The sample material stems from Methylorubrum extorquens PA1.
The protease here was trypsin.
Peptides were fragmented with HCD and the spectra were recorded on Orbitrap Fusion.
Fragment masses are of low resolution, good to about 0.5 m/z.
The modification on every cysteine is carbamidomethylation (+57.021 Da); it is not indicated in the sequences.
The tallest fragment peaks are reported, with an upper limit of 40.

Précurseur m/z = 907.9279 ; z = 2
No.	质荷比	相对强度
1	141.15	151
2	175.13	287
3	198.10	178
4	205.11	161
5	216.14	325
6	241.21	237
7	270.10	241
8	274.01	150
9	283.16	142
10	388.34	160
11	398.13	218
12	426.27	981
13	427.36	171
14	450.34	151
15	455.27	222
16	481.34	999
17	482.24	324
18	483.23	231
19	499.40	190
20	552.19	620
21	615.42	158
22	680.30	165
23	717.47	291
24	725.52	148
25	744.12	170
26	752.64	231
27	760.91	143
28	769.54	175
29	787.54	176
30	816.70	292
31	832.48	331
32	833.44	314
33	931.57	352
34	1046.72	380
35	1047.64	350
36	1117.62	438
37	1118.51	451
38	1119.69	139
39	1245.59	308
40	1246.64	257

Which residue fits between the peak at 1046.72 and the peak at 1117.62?
The peaks are 70.90 apart, matching alanine (A) with residue mass 71.04.

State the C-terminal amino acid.
Arginine, i.e. R.

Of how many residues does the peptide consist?
Residue count: 18.

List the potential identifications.
[-17.0265]-QASQTAQADVDSAEAALR - 0.99

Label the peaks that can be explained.
y1 (175.13), b3 (270.10), b4 (398.13), b5-H2O (481.34), b5-H2O iso1 (482.24), b5 (499.40), b6-H2O (552.19), b7-H2O (680.30), y7 (717.47), b8 (769.54), y8 (832.48), y9 (931.57), y10 (1046.72), y11 (1117.62), y12 (1245.59), y12 iso1 (1246.64)

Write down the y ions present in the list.
y1, y7, y8, y9, y10, y11 and y12.